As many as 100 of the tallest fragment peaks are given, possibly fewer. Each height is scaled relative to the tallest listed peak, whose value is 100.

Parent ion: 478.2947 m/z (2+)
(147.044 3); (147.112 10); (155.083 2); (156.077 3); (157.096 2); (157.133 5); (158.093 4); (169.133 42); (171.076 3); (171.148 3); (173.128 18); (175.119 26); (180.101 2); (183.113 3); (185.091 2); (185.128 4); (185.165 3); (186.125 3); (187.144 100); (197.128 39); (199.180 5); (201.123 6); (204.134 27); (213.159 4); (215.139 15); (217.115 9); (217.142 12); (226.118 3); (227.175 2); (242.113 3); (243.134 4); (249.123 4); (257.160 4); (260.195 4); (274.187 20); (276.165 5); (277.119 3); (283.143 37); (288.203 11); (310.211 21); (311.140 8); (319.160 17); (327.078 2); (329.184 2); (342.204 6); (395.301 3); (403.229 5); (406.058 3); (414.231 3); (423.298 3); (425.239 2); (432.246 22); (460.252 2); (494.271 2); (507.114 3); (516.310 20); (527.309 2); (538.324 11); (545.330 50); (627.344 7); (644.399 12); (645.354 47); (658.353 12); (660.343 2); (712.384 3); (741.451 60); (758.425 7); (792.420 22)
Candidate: TIPVILDGK
Reliability: almost certain
Modified residues: none; Monoisotopic mass: 954.5750 Da; Precursor mass error: -0.1 ppm; Protein match: ATP-dependent RNA helicase DDX54 (DDX54, Q8TDD1); Residues: 126-134; Protein's organism: Homo sapiens
Peaks accounted for: y1 147.112, int. VI-CO 185.165, y2-H2O 186.125, a2 187.144, b2-H2O 197.128, int. IL-CO 199.180, y2 204.134, int. VI 213.159, b2 215.139, int. IL 227.175, int. IPV 310.211, y3 319.160, int. ILD 342.204, y4-H2O 414.231, int. IPVI 423.298, y4 432.246, y5-H2O 527.309, int. PVILD 538.324, y5 545.330, y6 644.399, y7 741.451

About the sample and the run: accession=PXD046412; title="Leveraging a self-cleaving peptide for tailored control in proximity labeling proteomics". The biological source of the sample is Homo sapiens. Enzymatic digestion was performed using trypsin. The peptides were measured on Q Exactive HF. Processing: isotope clusters collapsed and converted to charge 1; other peaks left as measured.